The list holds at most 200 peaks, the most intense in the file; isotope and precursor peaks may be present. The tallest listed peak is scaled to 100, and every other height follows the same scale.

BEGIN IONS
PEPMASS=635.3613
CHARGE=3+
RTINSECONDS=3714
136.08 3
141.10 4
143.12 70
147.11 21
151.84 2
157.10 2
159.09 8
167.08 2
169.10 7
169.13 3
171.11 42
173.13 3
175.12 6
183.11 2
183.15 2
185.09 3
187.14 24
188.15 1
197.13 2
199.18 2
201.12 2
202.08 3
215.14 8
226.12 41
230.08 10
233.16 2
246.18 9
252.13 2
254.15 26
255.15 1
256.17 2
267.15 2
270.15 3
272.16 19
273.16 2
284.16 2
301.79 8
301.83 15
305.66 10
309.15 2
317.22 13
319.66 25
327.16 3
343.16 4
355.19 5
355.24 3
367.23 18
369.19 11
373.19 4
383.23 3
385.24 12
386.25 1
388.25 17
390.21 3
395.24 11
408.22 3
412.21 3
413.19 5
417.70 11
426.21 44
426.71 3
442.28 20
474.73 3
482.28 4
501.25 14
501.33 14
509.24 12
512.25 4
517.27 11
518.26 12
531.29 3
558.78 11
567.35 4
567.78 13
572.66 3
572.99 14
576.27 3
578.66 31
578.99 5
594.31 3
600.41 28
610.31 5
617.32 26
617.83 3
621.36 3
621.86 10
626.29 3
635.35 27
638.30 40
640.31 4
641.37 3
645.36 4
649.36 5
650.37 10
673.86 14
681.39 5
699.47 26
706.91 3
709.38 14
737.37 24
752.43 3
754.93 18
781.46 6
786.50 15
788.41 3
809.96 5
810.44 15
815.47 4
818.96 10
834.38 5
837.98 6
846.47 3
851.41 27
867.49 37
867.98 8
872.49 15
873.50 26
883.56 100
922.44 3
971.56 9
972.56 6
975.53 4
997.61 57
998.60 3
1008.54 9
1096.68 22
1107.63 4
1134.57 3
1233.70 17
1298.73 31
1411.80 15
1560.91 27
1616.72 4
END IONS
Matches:
1. VAPQFQHVNPSVVLAAVK, probability 0.99
Modifications: none
Elemental formula: C88H142N24O23
Precursor mass error: -3.1 ppm
Bond coverage: 14 of 17
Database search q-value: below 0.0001
Protein match: AP complex subunit beta (SMACR_06034, A0A8S8ZAG0)
Species: Sordaria macrospora
Measured neutral mass: 1903.062 Da
Order taken from the database: V1-A2, Q6-H7, V13-L14
Annotated peaks: y1 = 147.11; y2 = 246.18; y3 = 317.22; y4 = 388.25; y6 = 600.41; y7 = 699.47; y8 = 786.50; y9 = 883.56; y9(2+) = 442.28; y10 = 997.61; y11 = 1096.68; y13(2+) = 681.39; y14(2+) = 754.93; y15(2+) = 818.96; y16(2+) = 867.49; y16(3+) = 578.66; b2 = 171.11; y8-NH3(2+) = 385.24; y15-H2O(2+) = 809.96; y15-NH3(2+) = 810.44; a2 = 143.12; LAA internal = 256.17; PSV internal = 284.16; VLAA internal = 355.24; PQF internal = 373.19; PSVV internal = 383.23; FQH internal = 413.19; PQFQ internal = 501.25; PSVVLA internal = 567.35; y16(3+)+i = 578.99; y16(2+)+i = 867.98

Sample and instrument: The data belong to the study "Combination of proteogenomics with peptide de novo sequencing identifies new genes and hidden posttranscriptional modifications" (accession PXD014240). This sample is of Sordaria macrospora origin. Sample details: strain: R19027 (wild type); genotype: wild type; genome: PRJNA391581; material: mycelium; time: 7 days; medium: BMM liquid medium; method: trypsin digestion, pH 8. The enzyme used for digestion was trypsin.